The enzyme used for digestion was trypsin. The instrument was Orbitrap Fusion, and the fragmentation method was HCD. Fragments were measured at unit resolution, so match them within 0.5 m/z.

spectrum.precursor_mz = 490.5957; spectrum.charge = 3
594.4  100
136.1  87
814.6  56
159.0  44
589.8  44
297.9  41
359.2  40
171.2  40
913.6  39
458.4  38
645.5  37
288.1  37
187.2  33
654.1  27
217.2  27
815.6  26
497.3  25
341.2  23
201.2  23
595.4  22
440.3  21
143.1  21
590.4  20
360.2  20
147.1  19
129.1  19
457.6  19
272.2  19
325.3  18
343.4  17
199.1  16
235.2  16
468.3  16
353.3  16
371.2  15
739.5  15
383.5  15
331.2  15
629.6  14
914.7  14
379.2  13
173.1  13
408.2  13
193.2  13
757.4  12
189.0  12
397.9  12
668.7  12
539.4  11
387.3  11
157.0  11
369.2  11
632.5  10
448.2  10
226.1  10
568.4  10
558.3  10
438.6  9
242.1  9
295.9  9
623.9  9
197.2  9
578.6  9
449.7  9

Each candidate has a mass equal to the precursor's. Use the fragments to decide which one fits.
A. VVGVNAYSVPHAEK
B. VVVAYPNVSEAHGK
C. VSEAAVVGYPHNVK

VSEAAVVGYPHNVK (C). b and y ions that find a matching peak: 3 for A, 7 for B and 14 for C.

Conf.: 0.99
What each peak is: y1 (147.1), y4 (497.3), y5 (594.4), y5++ (297.9), y6 (757.4), y7 (814.6), y8 (913.6), b2 (187.2), b4 (387.3), b5 (458.4), y6-H2O (739.5), b4-H2O (369.2), b5-H2O (440.3), b6-H2O (539.4), imm. Y (136.1), y5 isotope (595.4), y7 isotope (815.6), y8 isotope (914.7)